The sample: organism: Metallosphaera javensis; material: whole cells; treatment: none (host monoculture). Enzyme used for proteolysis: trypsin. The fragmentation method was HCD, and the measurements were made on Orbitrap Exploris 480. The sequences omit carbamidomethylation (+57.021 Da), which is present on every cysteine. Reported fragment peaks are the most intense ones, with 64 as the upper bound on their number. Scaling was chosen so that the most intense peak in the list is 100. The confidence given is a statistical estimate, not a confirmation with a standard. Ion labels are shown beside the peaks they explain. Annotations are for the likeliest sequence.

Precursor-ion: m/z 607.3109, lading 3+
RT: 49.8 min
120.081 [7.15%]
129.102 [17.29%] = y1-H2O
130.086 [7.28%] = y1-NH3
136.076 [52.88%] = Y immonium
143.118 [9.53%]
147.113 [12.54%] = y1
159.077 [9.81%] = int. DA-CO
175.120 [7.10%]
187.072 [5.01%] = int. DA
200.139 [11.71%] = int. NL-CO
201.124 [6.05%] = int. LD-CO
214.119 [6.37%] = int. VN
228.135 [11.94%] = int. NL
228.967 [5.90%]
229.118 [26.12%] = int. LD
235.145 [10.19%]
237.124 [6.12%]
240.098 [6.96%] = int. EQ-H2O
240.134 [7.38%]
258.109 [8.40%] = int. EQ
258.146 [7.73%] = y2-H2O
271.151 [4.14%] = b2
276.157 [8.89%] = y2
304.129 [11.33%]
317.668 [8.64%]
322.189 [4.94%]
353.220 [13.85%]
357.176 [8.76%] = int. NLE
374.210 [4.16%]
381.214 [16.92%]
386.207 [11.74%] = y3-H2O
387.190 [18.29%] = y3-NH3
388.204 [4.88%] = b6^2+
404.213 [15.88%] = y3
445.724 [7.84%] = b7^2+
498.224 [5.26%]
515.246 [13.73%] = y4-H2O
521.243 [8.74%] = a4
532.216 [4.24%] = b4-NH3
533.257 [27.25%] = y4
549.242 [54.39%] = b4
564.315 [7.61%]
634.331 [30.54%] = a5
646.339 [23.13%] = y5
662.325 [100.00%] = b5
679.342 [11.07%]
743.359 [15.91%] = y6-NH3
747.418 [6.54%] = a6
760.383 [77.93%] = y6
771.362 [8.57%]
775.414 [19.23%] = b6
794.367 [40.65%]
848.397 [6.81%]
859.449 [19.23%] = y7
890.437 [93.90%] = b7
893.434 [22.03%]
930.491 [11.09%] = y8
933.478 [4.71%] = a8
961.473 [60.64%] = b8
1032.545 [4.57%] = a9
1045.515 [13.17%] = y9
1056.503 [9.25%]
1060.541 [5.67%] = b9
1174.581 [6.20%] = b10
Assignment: NRDYILDAVNLEQEK
Chance of being right: 99%
Calculated mass: 1818.9112 Da | Error: -0.2 ppm | Backbone bonds with an ion: 12 of 14 | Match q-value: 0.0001 | Precursor neutral mass: 1818.911 Da | Order taken from the database: N1-R2, D3-Y4